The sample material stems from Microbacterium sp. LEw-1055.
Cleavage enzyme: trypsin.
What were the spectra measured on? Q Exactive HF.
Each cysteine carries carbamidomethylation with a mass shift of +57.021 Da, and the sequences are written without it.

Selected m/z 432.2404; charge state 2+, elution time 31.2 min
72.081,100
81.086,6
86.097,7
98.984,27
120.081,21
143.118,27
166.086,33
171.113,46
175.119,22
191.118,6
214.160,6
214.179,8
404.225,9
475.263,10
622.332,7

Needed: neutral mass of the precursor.
By the relation M = (m/z − 1.00728) × 2, M is 862.466 Da.

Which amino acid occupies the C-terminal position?
Arginine, symbol R.

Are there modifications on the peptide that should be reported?
No reportable modification.

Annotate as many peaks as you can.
{"175.119": "y1 +R", "404.225": "y4 +AAS", "475.263": "y5 +A", "622.332": "y6 +F", "171.113": "b2 +VA", "143.118": "a2", "72.081": "immonium V", "120.081": "immonium F"}

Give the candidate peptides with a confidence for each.
VAAFAAASR [0.99]

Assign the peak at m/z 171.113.
mz=171.113; ion=b2; description=the first 2 residues (VA), charge 1+

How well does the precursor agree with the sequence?
m/z (calc) = 432.2403; error = +0.2 ppm.

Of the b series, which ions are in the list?
b2.